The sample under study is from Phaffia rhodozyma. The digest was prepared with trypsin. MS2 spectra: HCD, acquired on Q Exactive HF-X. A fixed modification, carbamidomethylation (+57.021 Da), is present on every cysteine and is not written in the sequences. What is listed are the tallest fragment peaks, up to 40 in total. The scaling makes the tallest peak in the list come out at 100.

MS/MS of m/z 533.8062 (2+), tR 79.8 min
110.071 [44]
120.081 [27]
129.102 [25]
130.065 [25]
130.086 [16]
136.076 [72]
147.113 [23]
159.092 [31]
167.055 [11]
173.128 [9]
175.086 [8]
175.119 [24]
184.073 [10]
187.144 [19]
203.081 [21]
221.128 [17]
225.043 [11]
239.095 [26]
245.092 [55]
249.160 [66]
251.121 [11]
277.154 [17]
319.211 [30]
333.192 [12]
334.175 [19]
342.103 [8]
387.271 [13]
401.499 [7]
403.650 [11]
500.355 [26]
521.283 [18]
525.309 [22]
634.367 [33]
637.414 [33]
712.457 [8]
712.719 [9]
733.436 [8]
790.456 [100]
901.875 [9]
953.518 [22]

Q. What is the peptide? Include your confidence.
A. LYGVIQAFR
Reliability: 0.99

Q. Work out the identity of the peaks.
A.
120.081	imm F
136.076	imm Y
175.119	y1
249.160	a2
277.154	b2
334.175	b3
521.283	y4
634.367	y5
733.436	y6
790.456	y7
953.518	y8

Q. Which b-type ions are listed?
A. b2 and b3.

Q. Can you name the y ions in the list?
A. y1, y4, y5, y6, y7 and y8.

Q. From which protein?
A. Uncharacterized protein (A0A0F7SSD1), residues 38 to 46.

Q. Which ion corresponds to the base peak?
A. What appears at m/z 790.456 is y7, namely the last 7 residues (GVIQAFR), charge 1+.